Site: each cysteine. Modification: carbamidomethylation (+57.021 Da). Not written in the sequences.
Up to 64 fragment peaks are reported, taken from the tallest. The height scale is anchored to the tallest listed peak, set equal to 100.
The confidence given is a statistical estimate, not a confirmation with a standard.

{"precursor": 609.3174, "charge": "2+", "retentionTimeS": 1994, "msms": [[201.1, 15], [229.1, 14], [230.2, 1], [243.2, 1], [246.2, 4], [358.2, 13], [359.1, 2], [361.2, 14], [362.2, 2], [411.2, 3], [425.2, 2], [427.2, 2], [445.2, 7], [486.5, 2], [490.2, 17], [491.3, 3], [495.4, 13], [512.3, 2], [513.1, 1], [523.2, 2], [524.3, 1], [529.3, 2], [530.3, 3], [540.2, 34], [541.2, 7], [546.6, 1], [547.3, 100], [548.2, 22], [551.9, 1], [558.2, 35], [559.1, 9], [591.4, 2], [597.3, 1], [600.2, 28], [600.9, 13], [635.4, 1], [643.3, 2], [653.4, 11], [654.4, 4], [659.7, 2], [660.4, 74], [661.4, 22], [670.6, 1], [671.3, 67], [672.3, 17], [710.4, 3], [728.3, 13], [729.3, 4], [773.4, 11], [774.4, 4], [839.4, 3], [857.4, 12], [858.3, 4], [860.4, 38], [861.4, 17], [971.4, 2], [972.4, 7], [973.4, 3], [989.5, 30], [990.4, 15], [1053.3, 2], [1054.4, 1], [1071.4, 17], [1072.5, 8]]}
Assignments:
246.2 → y2 +VK
361.2 → y3 +D
490.2 → y4 +E
547.3 → y5 +G
660.4 → y6 +I
773.4 → y7 +L
860.4 → y8 +S
989.5 → y9 +E
495.4 → y9++
229.1 → b2 +DL
358.2 → b3 +E
445.2 → b4 +S
558.2 → b5 +L
671.3 → b6 +I
728.3 → b7 +G
857.4 → b8 +E
1071.4 → b10 +DV
529.3 → y5-H2O
971.4 → y9-H2O
427.2 → b4-H2O
540.2 → b5-H2O
653.4 → b6-H2O
710.4 → b7-H2O
839.4 → b8-H2O
201.1 → a2
600.2 → precursor-H2O++
359.1 → b3 M+1
362.2 → y3 M+1
491.3 → y4 M+1
541.2 → b5-H2O M+1
548.2 → y5 M+1
559.1 → b5 M+1
654.4 → b6-H2O M+1
661.4 → y6 M+1
672.3 → b6 M+1
729.3 → b7 M+1
774.4 → y7 M+1
858.3 → b8 M+1
861.4 → y8 M+1
990.4 → y9 M+1
1072.5 → b10 M+1
Peptide matches: {"DLESLIGEDVK": 0.99}
Precursor error: +1.3 ppm
Bonds covered: 9 of 10
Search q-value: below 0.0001
Source protein: 4-hydroxy-3-methylbut-2-enyl diphosphate reductase (ispH, A0AAC9W4U9)
Position in protein: 449-459
Species: Eubacterium limosum
Order not fixed by the main ion series: D1-L2

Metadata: The sample analysed here came from Eubacterium limosum. Sample conditions: strain: ATCC 8486; genome: CP019962.1; material: cells; treatment: gamma-butyrobetaine as growth substrate; dose: 50 mM; medium: defined anaerobic low salt medium. Enzyme used for proteolysis: trypsin. MS used: Orbitrap Fusion. Fragment m/z values are accurate only to about 0.5.